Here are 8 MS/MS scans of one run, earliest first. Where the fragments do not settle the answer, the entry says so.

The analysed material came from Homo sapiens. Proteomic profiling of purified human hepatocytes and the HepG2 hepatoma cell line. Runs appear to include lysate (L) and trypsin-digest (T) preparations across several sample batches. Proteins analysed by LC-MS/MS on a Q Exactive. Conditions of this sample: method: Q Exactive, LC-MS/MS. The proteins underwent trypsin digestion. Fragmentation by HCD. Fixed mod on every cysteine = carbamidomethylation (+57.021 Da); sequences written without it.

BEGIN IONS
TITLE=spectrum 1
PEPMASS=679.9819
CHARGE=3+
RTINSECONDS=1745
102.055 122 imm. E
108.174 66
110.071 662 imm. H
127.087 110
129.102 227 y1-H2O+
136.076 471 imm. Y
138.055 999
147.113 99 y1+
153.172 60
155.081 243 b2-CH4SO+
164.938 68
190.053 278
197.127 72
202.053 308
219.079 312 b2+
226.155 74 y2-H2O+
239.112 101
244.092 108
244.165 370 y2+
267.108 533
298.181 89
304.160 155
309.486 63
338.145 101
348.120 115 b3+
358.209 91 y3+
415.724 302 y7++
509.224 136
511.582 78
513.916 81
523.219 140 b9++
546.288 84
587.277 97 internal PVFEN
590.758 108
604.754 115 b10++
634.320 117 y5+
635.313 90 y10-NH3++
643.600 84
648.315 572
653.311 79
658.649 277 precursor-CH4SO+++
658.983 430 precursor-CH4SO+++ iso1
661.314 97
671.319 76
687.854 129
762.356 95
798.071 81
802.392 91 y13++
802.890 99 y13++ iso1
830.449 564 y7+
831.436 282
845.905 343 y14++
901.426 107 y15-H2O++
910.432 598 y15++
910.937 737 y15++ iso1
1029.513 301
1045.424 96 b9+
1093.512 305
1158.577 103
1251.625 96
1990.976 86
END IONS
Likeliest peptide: AM[+15.9949]ESTESRHYPVFENPK (confidence 0.99)
Error: -1.1 ppm | Matched intensity: 54%

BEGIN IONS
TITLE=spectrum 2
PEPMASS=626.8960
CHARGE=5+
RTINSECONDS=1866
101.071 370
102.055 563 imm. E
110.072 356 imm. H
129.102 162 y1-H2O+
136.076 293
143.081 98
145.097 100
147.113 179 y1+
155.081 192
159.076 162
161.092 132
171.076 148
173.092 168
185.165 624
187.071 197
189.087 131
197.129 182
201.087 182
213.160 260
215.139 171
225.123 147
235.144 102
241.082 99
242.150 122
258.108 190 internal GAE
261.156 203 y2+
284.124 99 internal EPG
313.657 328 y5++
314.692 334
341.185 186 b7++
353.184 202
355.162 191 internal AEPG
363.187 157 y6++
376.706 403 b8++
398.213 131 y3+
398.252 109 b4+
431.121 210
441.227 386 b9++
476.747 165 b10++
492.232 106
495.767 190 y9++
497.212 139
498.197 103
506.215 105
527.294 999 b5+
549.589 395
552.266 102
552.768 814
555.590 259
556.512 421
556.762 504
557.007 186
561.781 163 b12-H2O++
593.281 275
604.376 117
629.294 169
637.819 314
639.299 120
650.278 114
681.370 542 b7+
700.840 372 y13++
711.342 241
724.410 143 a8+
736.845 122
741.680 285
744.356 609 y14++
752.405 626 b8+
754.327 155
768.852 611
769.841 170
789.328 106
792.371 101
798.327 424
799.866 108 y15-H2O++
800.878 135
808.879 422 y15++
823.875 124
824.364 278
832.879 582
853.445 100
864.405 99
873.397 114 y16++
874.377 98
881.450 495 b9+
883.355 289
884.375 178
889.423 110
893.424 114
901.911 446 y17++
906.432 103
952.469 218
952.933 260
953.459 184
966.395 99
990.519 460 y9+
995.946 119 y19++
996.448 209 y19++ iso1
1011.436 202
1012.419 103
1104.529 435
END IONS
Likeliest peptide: ARVAEPGAEATSSTGEESGSEHPPAVPMHNK (confidence 0.99)
Error: +0.5 ppm | Matched intensity: 40%

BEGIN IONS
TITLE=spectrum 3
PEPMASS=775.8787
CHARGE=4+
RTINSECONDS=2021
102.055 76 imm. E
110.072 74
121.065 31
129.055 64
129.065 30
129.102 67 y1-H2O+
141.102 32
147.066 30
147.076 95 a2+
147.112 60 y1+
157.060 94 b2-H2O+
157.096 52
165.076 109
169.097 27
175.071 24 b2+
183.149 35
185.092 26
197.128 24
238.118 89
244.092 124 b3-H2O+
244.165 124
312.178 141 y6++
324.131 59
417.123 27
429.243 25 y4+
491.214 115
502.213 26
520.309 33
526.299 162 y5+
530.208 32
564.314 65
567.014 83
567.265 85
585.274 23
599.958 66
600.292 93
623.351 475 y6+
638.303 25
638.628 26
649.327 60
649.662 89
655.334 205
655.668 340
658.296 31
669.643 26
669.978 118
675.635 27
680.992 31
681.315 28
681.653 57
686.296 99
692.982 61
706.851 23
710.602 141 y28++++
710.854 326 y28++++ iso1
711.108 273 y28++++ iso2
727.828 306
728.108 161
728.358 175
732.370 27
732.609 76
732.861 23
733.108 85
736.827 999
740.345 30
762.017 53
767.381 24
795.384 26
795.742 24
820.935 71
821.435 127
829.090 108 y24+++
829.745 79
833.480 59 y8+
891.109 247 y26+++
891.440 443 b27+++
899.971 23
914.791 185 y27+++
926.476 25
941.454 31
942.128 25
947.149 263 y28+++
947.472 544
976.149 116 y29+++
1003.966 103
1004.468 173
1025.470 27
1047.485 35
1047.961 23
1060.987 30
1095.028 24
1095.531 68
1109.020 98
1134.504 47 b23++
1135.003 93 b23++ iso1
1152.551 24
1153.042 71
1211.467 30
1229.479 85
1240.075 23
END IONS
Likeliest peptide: SSSPAGETEGDREPQARPGEGTAPLPPPGQK (confidence 0.90)
Error: -0.0 ppm | Matched intensity: 36%

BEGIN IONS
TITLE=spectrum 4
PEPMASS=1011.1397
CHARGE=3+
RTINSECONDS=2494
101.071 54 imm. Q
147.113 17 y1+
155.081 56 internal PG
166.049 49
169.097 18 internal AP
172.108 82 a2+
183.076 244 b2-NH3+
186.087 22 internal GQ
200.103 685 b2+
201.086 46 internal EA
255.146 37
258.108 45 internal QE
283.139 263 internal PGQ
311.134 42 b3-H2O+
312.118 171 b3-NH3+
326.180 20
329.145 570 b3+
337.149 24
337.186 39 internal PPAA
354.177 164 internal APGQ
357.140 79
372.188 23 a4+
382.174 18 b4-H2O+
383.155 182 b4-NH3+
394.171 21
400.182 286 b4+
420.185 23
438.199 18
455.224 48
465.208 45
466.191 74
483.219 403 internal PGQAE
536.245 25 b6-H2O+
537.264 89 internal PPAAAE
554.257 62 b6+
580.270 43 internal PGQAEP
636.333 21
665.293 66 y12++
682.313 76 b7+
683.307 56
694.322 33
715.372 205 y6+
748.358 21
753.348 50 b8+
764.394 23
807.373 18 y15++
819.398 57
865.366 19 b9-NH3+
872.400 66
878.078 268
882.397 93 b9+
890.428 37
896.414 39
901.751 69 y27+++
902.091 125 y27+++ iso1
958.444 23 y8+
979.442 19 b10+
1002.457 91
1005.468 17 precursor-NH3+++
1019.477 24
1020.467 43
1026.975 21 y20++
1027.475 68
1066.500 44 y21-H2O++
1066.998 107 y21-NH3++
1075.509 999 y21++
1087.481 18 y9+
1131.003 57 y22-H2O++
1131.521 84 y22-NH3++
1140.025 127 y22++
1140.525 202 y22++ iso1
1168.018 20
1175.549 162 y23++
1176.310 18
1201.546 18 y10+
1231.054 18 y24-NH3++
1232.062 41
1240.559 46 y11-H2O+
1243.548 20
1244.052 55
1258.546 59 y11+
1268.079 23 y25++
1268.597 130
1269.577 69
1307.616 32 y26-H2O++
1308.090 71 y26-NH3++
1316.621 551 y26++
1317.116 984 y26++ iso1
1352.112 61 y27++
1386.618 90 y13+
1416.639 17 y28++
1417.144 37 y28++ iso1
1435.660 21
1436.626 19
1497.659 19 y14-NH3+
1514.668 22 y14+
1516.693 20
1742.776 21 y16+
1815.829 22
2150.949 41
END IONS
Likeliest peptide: AQEAPGQAEPPAAAEVQGAGNENEPREADK (confidence 0.99)
Error: +1.9 ppm | Matched intensity: 83%

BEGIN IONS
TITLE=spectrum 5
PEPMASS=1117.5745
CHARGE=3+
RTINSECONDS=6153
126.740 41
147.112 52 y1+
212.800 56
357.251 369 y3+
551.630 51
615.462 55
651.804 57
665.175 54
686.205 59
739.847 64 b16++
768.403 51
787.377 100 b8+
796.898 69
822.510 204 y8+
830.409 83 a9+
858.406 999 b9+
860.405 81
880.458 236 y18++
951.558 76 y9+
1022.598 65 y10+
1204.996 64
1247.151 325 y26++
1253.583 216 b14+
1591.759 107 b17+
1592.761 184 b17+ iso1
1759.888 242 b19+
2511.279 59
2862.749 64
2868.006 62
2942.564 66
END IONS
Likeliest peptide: RSEGSAQAAPGPGSPQLPAGPQESAAEPTPAVPLK (confidence 0.90)
Error: +3.4 ppm | Matched intensity: 79%

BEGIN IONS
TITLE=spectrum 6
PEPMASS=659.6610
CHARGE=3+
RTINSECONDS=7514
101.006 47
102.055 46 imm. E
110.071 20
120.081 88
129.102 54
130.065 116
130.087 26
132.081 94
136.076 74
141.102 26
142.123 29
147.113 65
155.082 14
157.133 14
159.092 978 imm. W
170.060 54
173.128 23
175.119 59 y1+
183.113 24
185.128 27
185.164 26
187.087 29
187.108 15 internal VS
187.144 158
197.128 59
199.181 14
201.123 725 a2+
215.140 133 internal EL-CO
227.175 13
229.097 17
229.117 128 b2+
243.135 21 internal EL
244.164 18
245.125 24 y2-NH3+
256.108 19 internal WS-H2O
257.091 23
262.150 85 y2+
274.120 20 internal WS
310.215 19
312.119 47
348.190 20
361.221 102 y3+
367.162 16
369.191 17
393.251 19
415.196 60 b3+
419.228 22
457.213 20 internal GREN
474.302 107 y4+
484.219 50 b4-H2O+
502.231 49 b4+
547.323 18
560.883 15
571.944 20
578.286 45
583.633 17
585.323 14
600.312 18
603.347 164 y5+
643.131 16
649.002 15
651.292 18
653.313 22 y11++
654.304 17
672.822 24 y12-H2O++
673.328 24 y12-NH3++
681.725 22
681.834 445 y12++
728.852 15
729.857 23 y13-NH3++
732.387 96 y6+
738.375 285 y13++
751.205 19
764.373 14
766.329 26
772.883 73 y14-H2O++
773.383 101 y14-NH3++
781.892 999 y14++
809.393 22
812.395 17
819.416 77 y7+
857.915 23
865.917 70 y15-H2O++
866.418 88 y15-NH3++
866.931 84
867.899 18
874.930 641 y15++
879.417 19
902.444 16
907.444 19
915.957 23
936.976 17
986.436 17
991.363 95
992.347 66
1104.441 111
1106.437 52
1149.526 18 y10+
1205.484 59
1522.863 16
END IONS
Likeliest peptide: DLWSLGRENSSEELVSR (confidence 0.99)
Error: +0.6 ppm | Matched intensity: 72%

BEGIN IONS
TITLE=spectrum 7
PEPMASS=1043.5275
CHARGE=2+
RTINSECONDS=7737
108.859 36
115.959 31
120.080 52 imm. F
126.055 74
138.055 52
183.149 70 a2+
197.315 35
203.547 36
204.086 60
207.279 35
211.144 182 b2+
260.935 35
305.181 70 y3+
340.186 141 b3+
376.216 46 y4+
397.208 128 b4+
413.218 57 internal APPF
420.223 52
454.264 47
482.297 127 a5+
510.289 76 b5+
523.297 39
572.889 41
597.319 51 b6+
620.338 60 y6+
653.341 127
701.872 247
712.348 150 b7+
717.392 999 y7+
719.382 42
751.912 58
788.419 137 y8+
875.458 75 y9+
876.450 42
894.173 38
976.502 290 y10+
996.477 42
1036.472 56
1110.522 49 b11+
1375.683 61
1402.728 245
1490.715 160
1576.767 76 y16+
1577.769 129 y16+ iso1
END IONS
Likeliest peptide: PLEGLSN[+0.9840]GNNITSAPPFASAK (confidence 0.65); or PLEGLSNGN[+0.9840]NITSAPPFASAK (confidence 0.20); or PLEGLSNGNN[+0.9840]ITSAPPFASAK (confidence 0.10)
The peaks do not settle the modification site.

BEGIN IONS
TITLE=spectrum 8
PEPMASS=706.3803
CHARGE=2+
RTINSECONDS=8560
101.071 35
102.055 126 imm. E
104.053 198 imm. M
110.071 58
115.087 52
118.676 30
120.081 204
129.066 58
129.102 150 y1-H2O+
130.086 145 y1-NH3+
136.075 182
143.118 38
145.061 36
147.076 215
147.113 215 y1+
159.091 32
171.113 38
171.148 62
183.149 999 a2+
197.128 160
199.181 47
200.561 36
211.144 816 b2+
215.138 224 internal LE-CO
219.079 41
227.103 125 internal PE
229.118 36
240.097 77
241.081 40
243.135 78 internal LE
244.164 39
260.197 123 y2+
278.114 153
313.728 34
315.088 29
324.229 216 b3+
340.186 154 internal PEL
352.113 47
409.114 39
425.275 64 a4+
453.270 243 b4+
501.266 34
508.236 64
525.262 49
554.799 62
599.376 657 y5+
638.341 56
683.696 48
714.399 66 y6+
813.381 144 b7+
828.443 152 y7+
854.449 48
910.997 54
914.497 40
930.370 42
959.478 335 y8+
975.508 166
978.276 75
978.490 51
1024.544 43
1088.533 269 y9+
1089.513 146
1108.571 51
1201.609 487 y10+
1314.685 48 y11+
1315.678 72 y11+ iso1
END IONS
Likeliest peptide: PLLEMNDPELLK (confidence 0.99)
Error: +2.3 ppm | Matched intensity: 68%